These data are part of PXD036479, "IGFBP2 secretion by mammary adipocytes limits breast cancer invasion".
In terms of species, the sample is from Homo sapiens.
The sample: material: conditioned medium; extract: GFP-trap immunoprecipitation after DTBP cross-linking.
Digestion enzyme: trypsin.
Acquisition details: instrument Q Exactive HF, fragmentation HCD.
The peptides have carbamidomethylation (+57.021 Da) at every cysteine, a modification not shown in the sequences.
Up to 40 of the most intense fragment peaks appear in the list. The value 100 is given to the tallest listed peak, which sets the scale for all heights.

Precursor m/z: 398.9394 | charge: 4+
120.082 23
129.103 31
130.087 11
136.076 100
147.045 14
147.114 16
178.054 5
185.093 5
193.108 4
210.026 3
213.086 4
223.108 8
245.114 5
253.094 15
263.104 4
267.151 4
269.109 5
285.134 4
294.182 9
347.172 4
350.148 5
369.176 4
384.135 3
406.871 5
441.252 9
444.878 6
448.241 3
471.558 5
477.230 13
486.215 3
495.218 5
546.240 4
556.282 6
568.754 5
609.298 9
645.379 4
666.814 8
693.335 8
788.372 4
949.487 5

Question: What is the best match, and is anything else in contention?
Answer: YPDHMKQHDFFK, 99%

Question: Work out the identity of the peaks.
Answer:
120.082 → imm(F)
129.103 → y1-H2O
130.087 → y1-NH3
136.076 → imm(Y)
147.114 → y1
185.093 → int(PD-CO)
213.086 → int(PD)
253.094 → int(DH)
263.104 → int(DF)
269.109 → int(HM)
294.182 → y2
347.172 → y5^2
350.148 → int(PDH)
384.135 → int(DHM)
441.252 → y3
444.878 → y10^3
477.230 → y11^3
556.282 → y4
609.298 → y9^2
666.814 → y10^2
693.335 → y5
949.487 → y7